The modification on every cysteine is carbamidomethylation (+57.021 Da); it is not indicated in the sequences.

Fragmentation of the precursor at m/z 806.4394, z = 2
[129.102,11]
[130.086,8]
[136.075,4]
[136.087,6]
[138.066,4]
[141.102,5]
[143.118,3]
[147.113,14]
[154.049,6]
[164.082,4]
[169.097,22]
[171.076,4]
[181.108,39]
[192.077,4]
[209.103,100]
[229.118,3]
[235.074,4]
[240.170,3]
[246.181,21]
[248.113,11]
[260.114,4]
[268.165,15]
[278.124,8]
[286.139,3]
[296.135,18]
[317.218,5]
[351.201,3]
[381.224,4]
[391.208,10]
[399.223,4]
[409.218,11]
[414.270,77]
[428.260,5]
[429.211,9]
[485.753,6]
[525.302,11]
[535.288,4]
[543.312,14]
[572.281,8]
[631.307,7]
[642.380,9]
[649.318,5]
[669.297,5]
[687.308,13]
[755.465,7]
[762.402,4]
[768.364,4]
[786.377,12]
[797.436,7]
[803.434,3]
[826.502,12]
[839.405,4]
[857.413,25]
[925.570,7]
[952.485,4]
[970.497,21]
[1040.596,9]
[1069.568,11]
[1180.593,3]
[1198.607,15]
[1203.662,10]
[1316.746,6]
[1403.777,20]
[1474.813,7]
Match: HASLYDVALVEPAVK
Estimated confidence: high
Theoretical neutral mass: 1610.8668 Da; Matched intensity: 89%
Peaks accounted for: 129.102 (y1-H2O); 130.086 (y1-NH3); 136.075 (immonium Y); 141.102 (int PA-CO); 147.113 (y1); 169.097 (int PA); 181.108 (a2); 209.103 (b2); 229.118 (int VE); 246.181 (y2); 268.165 (int PAV); 278.124 (b3-H2O); 286.139 (int DVA); 296.135 (b3); 317.218 (y3); 381.224 (a4); 391.208 (b4-H2O); 399.223 (int DVAL); 409.218 (b4); 414.270 (y4); 429.211 (b8^2); 485.753 (b9^2); 525.302 (y5-H2O); 535.288 (b10^2); 543.312 (y5); 572.281 (b5); 642.380 (y6); 669.297 (b6-H2O); 687.308 (b6); 755.465 (y7); 768.364 (b7-H2O); 786.377 (b7); 797.436 (precursor-H2O^2); 826.502 (y8); 839.405 (b8-H2O); 857.413 (b8); 925.570 (y9); 952.485 (b9-H2O); 970.497 (b9); 1040.596 (y10); 1069.568 (b10); 1180.593 (b11-H2O); 1198.607 (b11); 1203.662 (y11); 1316.746 (y12); 1403.777 (y13); 1474.813 (y14)

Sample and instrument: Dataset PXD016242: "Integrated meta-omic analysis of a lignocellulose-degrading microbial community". Proteins were proteolysed with trypsin. Peptides were fragmented with HCD and the spectra were recorded on Q Exactive.